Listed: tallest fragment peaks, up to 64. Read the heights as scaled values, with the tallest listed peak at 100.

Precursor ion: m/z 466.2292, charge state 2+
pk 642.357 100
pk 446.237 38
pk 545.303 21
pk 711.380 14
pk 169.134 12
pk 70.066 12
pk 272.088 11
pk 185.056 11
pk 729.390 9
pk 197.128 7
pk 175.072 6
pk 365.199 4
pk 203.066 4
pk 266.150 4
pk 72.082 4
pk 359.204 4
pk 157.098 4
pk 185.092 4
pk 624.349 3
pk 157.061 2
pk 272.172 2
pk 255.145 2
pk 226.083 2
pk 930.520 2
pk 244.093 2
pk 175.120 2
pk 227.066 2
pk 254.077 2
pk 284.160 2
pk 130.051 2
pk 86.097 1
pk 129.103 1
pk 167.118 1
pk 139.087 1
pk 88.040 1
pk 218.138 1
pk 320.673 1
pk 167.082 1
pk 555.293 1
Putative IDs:
* DSSPVSSPR (confidence 99%)
Modified residues: none
Precursor mass error: +3.4 ppm
Explained intensity: 93%
Bonds covered: 7 of 8
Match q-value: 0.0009
Source protein: Zinc finger C3H1 domain-containing protein (ZFC3H1, O60293)
Protein's organism: Homo sapiens
Precursor neutral mass: 930.444 Da
Order not fixed by the main ion series: D1-S2
Peak annotations: 175.120 y1+ | 272.172 y2+ | 359.204 y3+ | 446.237 y4+ | 545.303 y5+ | 642.357 y6+ | 729.390 y7+ | 365.199 y7++ | 203.066 b2+ | 255.145 y2-NH3+ | 624.349 y6-H2O+ | 711.380 y7-H2O+ | 185.056 b2-H2O+ | 272.088 b3-H2O+ | 88.040 a1+ | 175.072 a2+ | 157.098 internal SP-CO | 167.082 internal SP-H2O | 169.134 internal PV-CO | 185.092 internal SP | 197.128 internal PV | 266.150 internal SPV-H2O | 284.160 internal SPV | 70.066 imm(P) | 72.082 imm(V)

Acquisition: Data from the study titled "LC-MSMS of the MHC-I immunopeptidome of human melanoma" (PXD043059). Sample organism: Homo sapiens. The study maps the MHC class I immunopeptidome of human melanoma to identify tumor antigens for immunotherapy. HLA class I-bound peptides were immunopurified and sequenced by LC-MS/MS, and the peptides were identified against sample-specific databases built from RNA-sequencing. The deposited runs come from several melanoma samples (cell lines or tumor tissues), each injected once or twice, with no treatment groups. Conditions of this sample: extract: MHC class I immunoprecipitated peptides. The peptides were measured without protease digestion. These spectra were measured on orbitrap.